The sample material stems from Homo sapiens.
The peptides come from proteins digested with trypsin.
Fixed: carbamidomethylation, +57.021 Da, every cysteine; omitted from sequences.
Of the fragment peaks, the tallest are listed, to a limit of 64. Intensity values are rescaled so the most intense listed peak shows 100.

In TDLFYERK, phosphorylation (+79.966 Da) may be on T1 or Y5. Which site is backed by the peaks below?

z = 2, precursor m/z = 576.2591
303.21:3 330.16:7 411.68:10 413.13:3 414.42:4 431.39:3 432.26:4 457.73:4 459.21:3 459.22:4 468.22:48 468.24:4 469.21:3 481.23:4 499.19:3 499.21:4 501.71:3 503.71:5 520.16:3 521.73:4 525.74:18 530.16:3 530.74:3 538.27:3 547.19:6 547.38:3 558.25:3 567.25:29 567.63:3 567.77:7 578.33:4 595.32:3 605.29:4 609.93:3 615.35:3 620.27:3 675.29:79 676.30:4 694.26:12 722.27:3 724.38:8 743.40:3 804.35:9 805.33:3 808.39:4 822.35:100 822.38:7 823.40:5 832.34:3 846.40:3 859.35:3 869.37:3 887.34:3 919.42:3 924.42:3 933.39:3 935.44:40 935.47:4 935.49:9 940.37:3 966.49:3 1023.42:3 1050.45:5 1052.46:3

Y5 carries the modification: TDLFY(ph)ERK. y6²⁺ at 468.22, y4 at 675.29 and y5 at 822.35: consistent with Y5, not with T1.

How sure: 99%
Peak identities:
| m/z | ion |
|---|---|
| 303.21 | y2 |
| 330.16 | b3 |
| 411.68 | y5²⁺ |
| 432.26 | y3 |
| 459.22 | b4-H2O |
| 468.22 | y6²⁺ |
| 525.74 | y7²⁺ |
| 567.25 | parent-H2O²⁺ |
| 675.29 | y4 |
| 804.35 | y5-H2O |
| 805.33 | y5-NH3 |
| 822.35 | y5 |
| 935.44 | y6 |
| 1050.45 | y7 |